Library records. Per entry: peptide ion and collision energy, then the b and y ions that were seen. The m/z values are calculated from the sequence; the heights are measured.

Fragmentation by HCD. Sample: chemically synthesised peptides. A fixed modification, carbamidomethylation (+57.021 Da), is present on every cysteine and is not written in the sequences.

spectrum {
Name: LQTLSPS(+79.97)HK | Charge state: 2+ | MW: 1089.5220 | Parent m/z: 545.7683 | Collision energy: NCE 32
- mz=147.11 int=18.01 id=y1
- mz=242.15 int=100.00 id=b2
- mz=284.17 int=33.01 id=y2
- mz=343.20 int=27.00 id=b3
- mz=548.22 int=15.00 id=y4
- mz=635.25 int=24.00 id=y5
- mz=748.34 int=14.00 id=y6
- mz=849.39 int=81.01 id=y7
}

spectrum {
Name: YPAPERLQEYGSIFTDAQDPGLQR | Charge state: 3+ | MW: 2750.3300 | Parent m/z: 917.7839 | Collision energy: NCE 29
- mz=175.12 int=8.00 id=y1
- mz=261.12 int=13.33 id=b2
- mz=303.18 int=5.33 id=y2
- mz=332.16 int=8.00 id=b3
- mz=570.34 int=100.00 id=y5
- mz=652.82 int=4.00 id=b11++
- mz=685.36 int=9.33 id=y6
- mz=696.33 int=10.67 id=b12++
- mz=752.87 int=2.67 id=y14++
- mz=813.42 int=10.67 id=y7
- mz=884.46 int=12.00 id=y8
- mz=999.49 int=18.66 id=y9
- mz=1084.54 int=8.00 id=b9
- mz=1100.53 int=21.34 id=y10
- mz=1210.60 int=6.67 id=y21++
- mz=1246.11 int=4.00 id=y22++
- mz=1247.60 int=22.67 id=y11
- mz=1304.63 int=4.00 id=b11
- mz=1391.66 int=6.67 id=b12
- mz=1504.74 int=8.00 id=y14
}

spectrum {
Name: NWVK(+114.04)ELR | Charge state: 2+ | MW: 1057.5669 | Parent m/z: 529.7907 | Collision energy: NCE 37
- mz=175.12 int=20.00 id=y1
- mz=288.20 int=26.00 id=y2
- mz=301.13 int=15.00 id=b2
- mz=379.73 int=2.00 id=y5++
- mz=400.20 int=7.00 id=b3
- mz=417.25 int=20.00 id=y3
- mz=472.77 int=4.00 id=y6++
- mz=659.38 int=70.02 id=y4
- mz=758.45 int=100.00 id=y5
- mz=944.53 int=8.00 id=y6
}

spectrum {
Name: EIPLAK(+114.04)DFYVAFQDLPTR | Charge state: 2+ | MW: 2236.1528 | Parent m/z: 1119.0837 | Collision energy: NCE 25
- mz=175.12 int=1.00 id=y1
- mz=243.13 int=1.00 id=b2
- mz=340.19 int=2.00 id=b3
- mz=373.22 int=14.00 id=y3
- mz=453.27 int=1.00 id=b4
- mz=486.30 int=7.00 id=y4
- mz=524.31 int=10.00 id=b5
- mz=601.33 int=3.00 id=y5
- mz=729.39 int=5.00 id=y6
- mz=766.45 int=4.00 id=b6
- mz=857.43 int=2.00 id=y13++
- mz=876.46 int=9.00 id=y7
- mz=881.47 int=2.00 id=b7
- mz=892.95 int=7.00 id=y14++
- mz=947.49 int=18.01 id=y8
- mz=949.49 int=5.00 id=y15++
- mz=998.02 int=100.00 id=y16++
- mz=1028.54 int=2.00 id=b8
- mz=1046.56 int=10.00 id=y9
- mz=1054.56 int=2.00 id=y17++
- mz=1191.60 int=3.00 id=b9
- mz=1209.63 int=7.00 id=y10
- mz=1290.67 int=4.00 id=b10
- mz=1356.69 int=6.00 id=y11
- mz=1361.71 int=2.00 id=b11
- mz=1471.72 int=11.00 id=y12
- mz=1508.78 int=1.00 id=b12
- mz=1713.86 int=4.00 id=y13
- mz=1784.90 int=1.00 id=y14
- mz=1864.95 int=1.00 id=b15
}

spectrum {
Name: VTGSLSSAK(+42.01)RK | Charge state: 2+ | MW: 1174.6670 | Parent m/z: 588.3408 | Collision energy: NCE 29
- mz=201.12 int=39.99 id=b2
- mz=258.14 int=14.00 id=b3
- mz=303.21 int=6.00 id=y2
- mz=345.18 int=13.00 id=b4
- mz=359.71 int=3.00 id=y6++
- mz=416.26 int=10.00 id=y7++
- mz=458.26 int=6.00 id=b5
- mz=459.77 int=14.00 id=y8++
- mz=473.32 int=5.00 id=y3
- mz=488.28 int=75.98 id=y9++
- mz=515.29 int=2.00 id=b10++
- mz=538.81 int=100.00 id=y10++
- mz=544.36 int=7.00 id=y4
- mz=631.39 int=27.00 id=y5
- mz=718.42 int=66.99 id=y6
- mz=831.50 int=23.00 id=y7
- mz=918.54 int=11.00 id=y8
- mz=975.56 int=62.99 id=y9
- mz=1076.61 int=10.00 id=y10
}

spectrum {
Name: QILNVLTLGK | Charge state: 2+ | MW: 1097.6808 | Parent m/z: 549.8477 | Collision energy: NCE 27
- mz=147.11 int=5.40 id=y1
- mz=204.13 int=35.13 id=y2
- mz=242.15 int=32.42 id=b2
- mz=317.22 int=21.62 id=y3
- mz=355.23 int=5.40 id=b3
- mz=372.73 int=2.70 id=y7++
- mz=418.27 int=48.66 id=y4
- mz=429.28 int=16.21 id=y8++
- mz=531.35 int=75.68 id=y5
- mz=630.42 int=40.55 id=y6
- mz=744.46 int=67.58 id=y7
- mz=857.55 int=100.00 id=y8
- mz=970.63 int=5.40 id=y9
}

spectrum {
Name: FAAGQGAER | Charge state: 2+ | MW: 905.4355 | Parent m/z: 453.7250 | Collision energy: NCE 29
- mz=175.12 int=12.00 id=y1
- mz=219.11 int=45.00 id=b2
- mz=280.64 int=2.00 id=y5++
- mz=290.15 int=6.00 id=b3
- mz=432.22 int=20.00 id=y4
- mz=560.28 int=9.00 id=y5
- mz=617.30 int=42.99 id=y6
- mz=688.34 int=100.00 id=y7
- mz=759.37 int=32.01 id=y8
}

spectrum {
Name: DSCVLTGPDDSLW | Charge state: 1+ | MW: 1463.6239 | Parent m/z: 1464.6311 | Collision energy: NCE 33
- mz=203.07 int=7.79 id=b2
- mz=205.10 int=11.69 id=y1
- mz=318.18 int=10.39 id=y2
- mz=363.10 int=88.33 id=b3
- mz=405.21 int=1.30 id=y3
- mz=462.17 int=85.69 id=b4
- mz=520.24 int=3.90 id=y4
- mz=575.25 int=35.06 id=b5
- mz=676.30 int=28.56 id=b6
- mz=732.32 int=100.00 id=y6
- mz=733.32 int=10.39 id=b7
- mz=789.34 int=90.92 id=y7
- mz=830.37 int=1.30 id=b8
- mz=890.39 int=37.67 id=y8
- mz=1003.47 int=11.69 id=y9
- mz=1102.54 int=1.30 id=y10
- mz=1147.46 int=2.60 id=b11
- mz=1260.54 int=1.30 id=b12
}

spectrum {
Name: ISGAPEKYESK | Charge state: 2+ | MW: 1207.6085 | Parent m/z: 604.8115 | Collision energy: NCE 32
- mz=147.11 int=7.00 id=y1
- mz=201.12 int=18.01 id=b2
- mz=234.14 int=27.00 id=y2
- mz=258.14 int=25.00 id=b3
- mz=329.18 int=13.00 id=b4
- mz=363.19 int=3.00 id=y3
- mz=440.72 int=50.98 id=y7++
- mz=476.24 int=8.00 id=y8++
- mz=504.75 int=17.00 id=y9++
- mz=526.25 int=12.00 id=y4
- mz=548.27 int=60.99 id=y10++
- mz=654.35 int=12.00 id=y5
- mz=783.39 int=6.00 id=y6
- mz=846.44 int=2.00 id=b8
- mz=880.44 int=100.00 id=y7
- mz=951.48 int=5.00 id=y8
- mz=975.48 int=8.00 id=b9
- mz=1008.50 int=32.01 id=y9
- mz=1062.51 int=1.00 id=b10
- mz=1095.53 int=35.01 id=y10
}

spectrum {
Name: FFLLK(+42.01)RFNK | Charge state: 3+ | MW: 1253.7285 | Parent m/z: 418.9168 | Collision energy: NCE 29
- mz=147.11 int=11.00 id=y1
- mz=261.16 int=16.00 id=y2
- mz=295.14 int=12.00 id=b2
- mz=367.72 int=6.00 id=y5++
- mz=408.23 int=3.00 id=b3
- mz=424.26 int=43.99 id=y6++
- mz=480.80 int=100.00 id=y7++
- mz=554.34 int=50.00 id=y8++
- mz=564.33 int=8.00 id=y4
- mz=734.43 int=34.01 id=y5
- mz=847.52 int=37.01 id=b6
- mz=960.60 int=4.00 id=y7
}

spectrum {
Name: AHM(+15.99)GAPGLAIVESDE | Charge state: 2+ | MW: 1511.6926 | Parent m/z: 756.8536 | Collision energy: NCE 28
- mz=148.06 int=47.00 id=y1
- mz=209.10 int=12.00 id=b2
- mz=263.09 int=54.00 id=y2
- mz=350.12 int=62.01 id=y3
- mz=356.14 int=9.00 id=b3
- mz=376.18 int=13.00 id=b8++
- mz=411.70 int=83.98 id=b9++
- mz=413.16 int=18.01 id=b4
- mz=468.24 int=100.00 id=b10++
- mz=479.16 int=38.99 id=y4
- mz=484.20 int=95.02 id=b5
- mz=517.78 int=47.00 id=b11++
- mz=578.23 int=35.01 id=y5
- mz=581.25 int=2.00 id=b6
- mz=582.30 int=21.00 id=b12++
- mz=625.81 int=5.00 id=b13++
- mz=638.27 int=6.00 id=b7
- mz=691.31 int=8.00 id=y6
- mz=751.36 int=32.01 id=b8
- mz=762.35 int=4.00 id=y7
- mz=822.39 int=98.00 id=b9
- mz=935.48 int=91.99 id=b10
- mz=1029.51 int=20.00 id=y10
- mz=1034.55 int=43.99 id=b11
- mz=1163.59 int=25.00 id=b12
- mz=1250.62 int=4.00 id=b13
- mz=1365.65 int=1.00 id=b14
}

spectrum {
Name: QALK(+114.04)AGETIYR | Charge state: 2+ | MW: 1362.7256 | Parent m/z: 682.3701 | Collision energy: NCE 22
- mz=175.12 int=11.00 id=y1
- mz=200.10 int=9.00 id=b2
- mz=313.19 int=11.00 id=b3
- mz=338.18 int=15.00 id=y2
- mz=451.27 int=4.00 id=y3
- mz=526.28 int=22.00 id=y8++
- mz=552.31 int=15.00 id=y4
- mz=555.32 int=12.00 id=b4
- mz=582.82 int=43.99 id=y9++
- mz=618.34 int=9.00 id=y10++
- mz=626.36 int=10.00 id=b5
- mz=681.36 int=7.00 id=y5
- mz=738.38 int=66.99 id=y6
- mz=809.42 int=100.00 id=y7
- mz=812.43 int=4.00 id=b7
- mz=1026.56 int=3.00 id=b9
- mz=1051.55 int=25.00 id=y8
- mz=1164.64 int=14.00 id=y9
}

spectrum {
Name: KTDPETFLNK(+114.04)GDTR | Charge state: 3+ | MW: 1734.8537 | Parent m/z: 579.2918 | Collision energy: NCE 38
- mz=173.09 int=2.00 id=b3++
- mz=175.12 int=11.00 id=y1
- mz=230.15 int=2.00 id=b2
- mz=276.17 int=100.00 id=y2
- mz=336.66 int=1.00 id=b6++
- mz=345.18 int=15.00 id=b3
- mz=345.68 int=3.00 id=y5++
- mz=391.19 int=4.00 id=y3
- mz=402.70 int=2.00 id=y6++
- mz=442.23 int=2.00 id=b4
- mz=448.22 int=42.99 id=y4
- mz=571.27 int=10.00 id=b5
- mz=672.32 int=16.00 id=b6
- mz=690.35 int=21.00 id=y5
- mz=696.35 int=1.00 id=y11++
- mz=804.40 int=42.99 id=y6
- mz=819.39 int=18.99 id=b7
- mz=917.48 int=17.00 id=y7
- mz=932.47 int=4.00 id=b8
- mz=1046.52 int=2.00 id=b9
- mz=1064.55 int=9.00 id=y8
- mz=1165.60 int=6.00 id=y9
- mz=1294.64 int=2.00 id=y10
}